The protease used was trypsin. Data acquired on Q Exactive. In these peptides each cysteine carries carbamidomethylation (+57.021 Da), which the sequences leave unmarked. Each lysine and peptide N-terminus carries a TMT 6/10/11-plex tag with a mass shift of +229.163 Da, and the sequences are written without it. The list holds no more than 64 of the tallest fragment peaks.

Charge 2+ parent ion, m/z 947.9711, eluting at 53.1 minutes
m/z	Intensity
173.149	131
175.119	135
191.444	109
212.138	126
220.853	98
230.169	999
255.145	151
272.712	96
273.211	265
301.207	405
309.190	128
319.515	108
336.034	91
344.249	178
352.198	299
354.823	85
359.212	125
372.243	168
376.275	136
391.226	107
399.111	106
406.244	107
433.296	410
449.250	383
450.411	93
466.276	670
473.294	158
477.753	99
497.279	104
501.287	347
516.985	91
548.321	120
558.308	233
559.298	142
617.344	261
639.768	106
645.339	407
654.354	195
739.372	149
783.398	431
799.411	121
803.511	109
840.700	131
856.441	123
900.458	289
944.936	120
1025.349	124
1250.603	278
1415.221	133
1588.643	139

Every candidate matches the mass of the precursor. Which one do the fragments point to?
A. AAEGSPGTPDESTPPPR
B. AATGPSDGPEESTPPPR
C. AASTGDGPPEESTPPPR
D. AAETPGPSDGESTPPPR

AAEGSPGTPDESTPPPR, candidate A.

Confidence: 99%
Fragment annotation: [(175.119, "y1"), (466.276, "y4"), (654.354, "y6"), (783.398, "y7"), (1250.603, "y12"), (301.207, "b1"), (372.243, "b2"), (501.287, "b3"), (558.308, "b4"), (645.339, "b5"), (799.411, "b7"), (900.458, "b8"), (255.145, "y2-NH3"), (352.198, "y3-NH3"), (449.250, "y4-NH3"), (273.211, "a1"), (344.249, "a2"), (473.294, "a3"), (617.344, "a5"), (230.169, "intact tag")]